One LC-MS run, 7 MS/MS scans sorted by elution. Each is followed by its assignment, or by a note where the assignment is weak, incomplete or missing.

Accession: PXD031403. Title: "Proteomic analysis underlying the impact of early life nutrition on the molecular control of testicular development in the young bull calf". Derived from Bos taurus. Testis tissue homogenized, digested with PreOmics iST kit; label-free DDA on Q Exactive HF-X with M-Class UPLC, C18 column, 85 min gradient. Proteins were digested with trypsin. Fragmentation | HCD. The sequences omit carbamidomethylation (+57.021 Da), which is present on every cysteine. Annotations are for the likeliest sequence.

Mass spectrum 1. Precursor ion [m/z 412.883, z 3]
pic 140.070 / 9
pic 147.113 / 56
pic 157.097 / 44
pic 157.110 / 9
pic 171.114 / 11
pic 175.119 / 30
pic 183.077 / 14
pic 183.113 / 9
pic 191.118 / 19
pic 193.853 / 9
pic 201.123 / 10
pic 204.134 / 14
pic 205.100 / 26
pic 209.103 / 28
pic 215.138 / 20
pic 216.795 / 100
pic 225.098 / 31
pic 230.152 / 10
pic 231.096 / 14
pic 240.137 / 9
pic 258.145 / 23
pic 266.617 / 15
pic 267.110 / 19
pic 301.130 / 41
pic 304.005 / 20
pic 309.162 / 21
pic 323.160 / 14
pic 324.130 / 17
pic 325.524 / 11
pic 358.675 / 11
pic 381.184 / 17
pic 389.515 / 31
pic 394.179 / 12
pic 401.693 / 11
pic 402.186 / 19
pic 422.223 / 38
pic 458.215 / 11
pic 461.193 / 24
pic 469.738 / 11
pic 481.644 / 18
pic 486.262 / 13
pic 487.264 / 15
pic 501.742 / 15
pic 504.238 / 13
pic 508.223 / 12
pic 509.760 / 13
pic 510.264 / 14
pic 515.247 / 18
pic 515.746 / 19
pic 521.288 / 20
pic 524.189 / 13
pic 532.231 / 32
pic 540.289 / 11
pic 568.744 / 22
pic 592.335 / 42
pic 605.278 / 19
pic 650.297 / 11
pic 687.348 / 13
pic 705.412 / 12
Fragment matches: 147.113 y1 +K, 422.223 y4 +SST, 521.288 y5 +V, 592.335 y6 +A, 705.412 y7 +L, 324.130 b3 +DHA, 461.193 b4 +H, 231.096 b4²⁺, 532.231 b5 +A, 266.617 b5²⁺, 323.160 b6²⁺ +L, 358.675 b7²⁺ +A, 230.152 y2-H2O, 225.098 a2, 258.145 int(AVS)
Likeliest peptide: DHAHALAVSSTK 75%

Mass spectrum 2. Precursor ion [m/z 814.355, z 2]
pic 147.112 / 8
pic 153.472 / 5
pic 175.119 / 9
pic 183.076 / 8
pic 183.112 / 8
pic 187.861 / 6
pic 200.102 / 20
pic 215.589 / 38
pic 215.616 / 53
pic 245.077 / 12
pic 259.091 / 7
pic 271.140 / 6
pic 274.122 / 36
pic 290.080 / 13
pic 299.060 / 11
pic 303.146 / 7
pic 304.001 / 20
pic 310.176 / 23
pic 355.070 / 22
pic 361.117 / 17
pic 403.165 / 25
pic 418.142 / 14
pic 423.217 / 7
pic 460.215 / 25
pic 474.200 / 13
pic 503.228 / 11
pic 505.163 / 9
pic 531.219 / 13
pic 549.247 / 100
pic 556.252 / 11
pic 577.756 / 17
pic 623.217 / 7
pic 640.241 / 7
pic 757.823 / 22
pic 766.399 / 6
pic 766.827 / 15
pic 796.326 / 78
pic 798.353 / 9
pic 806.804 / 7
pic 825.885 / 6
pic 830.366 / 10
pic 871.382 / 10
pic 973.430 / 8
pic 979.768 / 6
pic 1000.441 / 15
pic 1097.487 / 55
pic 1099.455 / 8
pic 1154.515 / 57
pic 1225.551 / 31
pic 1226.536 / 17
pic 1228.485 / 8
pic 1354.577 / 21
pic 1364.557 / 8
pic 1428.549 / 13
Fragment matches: 175.119 y1 +R, 460.215 y4 +P(+15.99)GD, 830.366 y8, 1000.441 y10 +P(+15.99)G, 1097.487 y11 +P, 549.247 y11²⁺, 1154.515 y12 +G, 577.756 y12²⁺, 1225.551 y13 +A, 1354.577 y14 +E, 757.823 y15²⁺ +C, 274.122 b2 +IC, 403.165 b3 +E, 474.200 b4 +A, 531.219 b5 +G, 798.353 b8 +PP(+15.99)G, 503.228 a5, 290.080 int(CE), 361.117 int(CEA), 418.142 int(CEAG)
Likeliest peptide: ICEAGPP(+15.99)GP(+15.99)P(+15.99)GSP(+15.99)GDR 70%

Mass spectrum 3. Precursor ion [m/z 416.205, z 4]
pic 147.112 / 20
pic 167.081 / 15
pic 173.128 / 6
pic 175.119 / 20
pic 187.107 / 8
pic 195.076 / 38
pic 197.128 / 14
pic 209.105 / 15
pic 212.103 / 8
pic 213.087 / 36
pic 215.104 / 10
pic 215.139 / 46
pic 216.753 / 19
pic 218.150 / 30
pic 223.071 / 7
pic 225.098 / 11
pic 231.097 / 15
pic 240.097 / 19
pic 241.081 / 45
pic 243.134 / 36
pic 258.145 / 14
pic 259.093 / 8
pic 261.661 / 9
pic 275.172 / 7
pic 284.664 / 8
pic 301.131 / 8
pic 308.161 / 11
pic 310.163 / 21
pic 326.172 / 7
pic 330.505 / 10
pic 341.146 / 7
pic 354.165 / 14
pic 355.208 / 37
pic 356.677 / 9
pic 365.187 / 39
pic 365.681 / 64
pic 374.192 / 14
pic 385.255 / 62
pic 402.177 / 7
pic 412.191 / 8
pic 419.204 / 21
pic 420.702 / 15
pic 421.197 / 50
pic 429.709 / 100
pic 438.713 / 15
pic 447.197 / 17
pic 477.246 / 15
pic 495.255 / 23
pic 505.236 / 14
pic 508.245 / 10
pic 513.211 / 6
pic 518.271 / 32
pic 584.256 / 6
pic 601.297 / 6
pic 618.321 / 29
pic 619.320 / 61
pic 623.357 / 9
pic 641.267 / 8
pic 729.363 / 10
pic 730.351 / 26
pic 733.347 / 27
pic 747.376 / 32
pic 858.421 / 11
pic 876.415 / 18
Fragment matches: 175.119 y1 +R, 619.320 y6, 310.163 y6²⁺, 747.376 y7 +Q, 374.192 y7²⁺, 243.134 b2 +LQ(+0.98), 858.421 b8, 209.105 y4-NH3²⁺, 601.297 y6-H2O, 730.351 y7-NH3, 365.187 y7-H2O²⁺, 365.681 y7-NH3²⁺, 215.139 a2
Likeliest peptide: LQ(+0.98)LGTSQEGQGQTASR 55%

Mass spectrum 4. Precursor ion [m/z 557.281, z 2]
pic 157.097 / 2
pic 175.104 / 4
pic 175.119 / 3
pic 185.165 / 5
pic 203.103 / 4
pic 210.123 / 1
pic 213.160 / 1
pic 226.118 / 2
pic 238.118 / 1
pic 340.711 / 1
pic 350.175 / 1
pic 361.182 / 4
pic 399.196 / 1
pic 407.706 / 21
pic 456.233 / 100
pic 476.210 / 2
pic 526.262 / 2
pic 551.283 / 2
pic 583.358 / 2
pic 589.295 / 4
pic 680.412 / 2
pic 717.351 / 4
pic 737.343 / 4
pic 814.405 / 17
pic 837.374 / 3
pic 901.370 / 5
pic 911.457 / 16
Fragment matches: 175.119 y1 +R, 583.358 y5, 680.412 y6 +P, 340.711 y6²⁺, 203.103 a2
Likeliest peptide: ETDSPPPLTR as its M+1 isotope 40%

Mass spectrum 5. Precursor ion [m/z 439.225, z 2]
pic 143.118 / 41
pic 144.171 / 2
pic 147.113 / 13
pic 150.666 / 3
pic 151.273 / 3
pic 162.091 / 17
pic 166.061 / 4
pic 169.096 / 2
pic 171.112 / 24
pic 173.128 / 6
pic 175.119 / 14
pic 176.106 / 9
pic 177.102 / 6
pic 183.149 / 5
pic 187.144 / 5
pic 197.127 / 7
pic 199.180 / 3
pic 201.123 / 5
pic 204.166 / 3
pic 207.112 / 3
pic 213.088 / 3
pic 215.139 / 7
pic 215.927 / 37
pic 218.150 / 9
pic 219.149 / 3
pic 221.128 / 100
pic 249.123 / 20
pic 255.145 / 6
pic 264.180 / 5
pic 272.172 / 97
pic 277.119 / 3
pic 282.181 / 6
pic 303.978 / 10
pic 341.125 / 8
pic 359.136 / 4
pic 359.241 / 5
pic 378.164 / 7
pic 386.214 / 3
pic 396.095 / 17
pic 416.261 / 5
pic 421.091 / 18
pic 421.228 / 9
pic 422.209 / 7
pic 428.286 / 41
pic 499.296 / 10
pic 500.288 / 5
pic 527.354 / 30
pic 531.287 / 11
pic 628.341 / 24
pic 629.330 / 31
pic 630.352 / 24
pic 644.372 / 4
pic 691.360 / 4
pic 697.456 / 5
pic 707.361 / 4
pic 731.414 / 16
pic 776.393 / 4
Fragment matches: 175.119 y1 +R, 272.172 y2 +P, 500.288 y4 +IN(+0.98), 629.330 y5 +E, 776.393 y6 +F, 249.123 b2 +TF, 378.164 b3 +E, 255.145 y2-NH3, 221.128 a2
Likeliest peptide: TFEIN(+0.98)PR 90%
Intensity explained: 37%; Order not fixed by the main ion series: I4-N5

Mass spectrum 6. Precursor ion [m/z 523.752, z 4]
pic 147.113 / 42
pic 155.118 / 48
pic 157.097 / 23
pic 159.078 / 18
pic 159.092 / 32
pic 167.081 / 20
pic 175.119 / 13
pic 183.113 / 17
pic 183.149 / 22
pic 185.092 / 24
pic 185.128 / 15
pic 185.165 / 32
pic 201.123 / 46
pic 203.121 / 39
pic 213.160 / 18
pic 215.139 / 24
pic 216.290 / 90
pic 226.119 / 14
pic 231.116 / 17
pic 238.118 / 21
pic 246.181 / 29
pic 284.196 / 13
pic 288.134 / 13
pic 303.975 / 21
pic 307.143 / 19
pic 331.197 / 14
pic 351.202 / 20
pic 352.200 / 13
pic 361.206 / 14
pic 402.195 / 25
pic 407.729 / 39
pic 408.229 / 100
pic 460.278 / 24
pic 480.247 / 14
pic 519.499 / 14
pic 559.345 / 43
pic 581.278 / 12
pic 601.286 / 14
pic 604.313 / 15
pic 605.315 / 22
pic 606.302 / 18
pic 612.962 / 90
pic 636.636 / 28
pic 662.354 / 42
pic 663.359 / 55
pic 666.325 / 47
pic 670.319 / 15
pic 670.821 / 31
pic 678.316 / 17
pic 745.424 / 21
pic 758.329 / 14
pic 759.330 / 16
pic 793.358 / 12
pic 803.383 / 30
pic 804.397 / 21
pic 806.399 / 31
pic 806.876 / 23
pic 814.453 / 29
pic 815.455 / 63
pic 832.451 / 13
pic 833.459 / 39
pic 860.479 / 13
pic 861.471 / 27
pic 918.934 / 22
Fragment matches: 147.113 y1 +K, 351.202 y3 +FG, 480.247 y4 +E, 666.325 y5 +W, 803.383 y6 +H, 402.195 y6²⁺, 918.934 y15²⁺, 612.962 y15³⁺, 636.636 y16³⁺ +A, 185.092 b2 +PS, 581.278 b11²⁺, 806.876 b14²⁺ +QHW, 167.081 b2-H2O, 238.118 b3-H2O, 157.097 a2, 519.499 p-NH3⁴⁺, 678.316 int(PQSHEV), 159.092 imm. W
Likeliest peptide: PSAPQSHEVDLQHWEFGK 90%
Intensity explained: 29%; Order not fixed by the main ion series: P1-S2, P4-L11, F16-G17

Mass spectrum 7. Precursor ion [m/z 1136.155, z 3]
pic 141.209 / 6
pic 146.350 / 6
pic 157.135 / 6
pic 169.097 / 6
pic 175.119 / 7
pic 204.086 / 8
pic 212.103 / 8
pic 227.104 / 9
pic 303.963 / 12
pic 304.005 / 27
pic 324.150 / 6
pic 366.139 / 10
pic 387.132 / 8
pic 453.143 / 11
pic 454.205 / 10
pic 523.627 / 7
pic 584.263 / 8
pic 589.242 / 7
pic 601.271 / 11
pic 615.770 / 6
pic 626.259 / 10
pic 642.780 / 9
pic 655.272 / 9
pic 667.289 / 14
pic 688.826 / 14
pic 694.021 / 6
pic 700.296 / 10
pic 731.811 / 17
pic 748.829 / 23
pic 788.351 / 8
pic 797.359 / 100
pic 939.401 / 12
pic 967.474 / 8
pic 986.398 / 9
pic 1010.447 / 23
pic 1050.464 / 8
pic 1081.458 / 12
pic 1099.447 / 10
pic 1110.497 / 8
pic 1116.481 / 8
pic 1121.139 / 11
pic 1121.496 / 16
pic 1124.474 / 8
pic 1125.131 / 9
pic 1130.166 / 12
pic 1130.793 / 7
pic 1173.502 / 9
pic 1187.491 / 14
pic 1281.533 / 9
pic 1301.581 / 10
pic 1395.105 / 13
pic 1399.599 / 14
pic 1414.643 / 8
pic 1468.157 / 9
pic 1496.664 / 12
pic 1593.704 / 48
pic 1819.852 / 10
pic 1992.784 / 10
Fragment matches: 1010.447 y9, 1173.502 y10 +Y, 1399.599 y12 +PE, 700.296 y12²⁺, 1496.664 y13 +P, 748.829 y13²⁺, 1593.704 y14 +P, 797.359 y14²⁺, 453.143 b3 +CEY, 939.401 b7, 1187.491 b9 +M(+15.99)T, 642.780 y11-H2O²⁺, 788.351 y14-H2O²⁺, 1468.157 y26-H2O²⁺, 169.097 int(PA), 227.104 int(PE), 387.132 int(CPE), 626.259 int(PAACPE)
Likeliest peptide: CEYLMELM(+15.99)TPAACPEPPPEYPVEGDHDEL as its M+1 isotope 75%; or CEYLM(+15.99)ELMTPAACPEPPPEYPVEGDHDEL as its M+1 isotope 5%
Localization is not certain.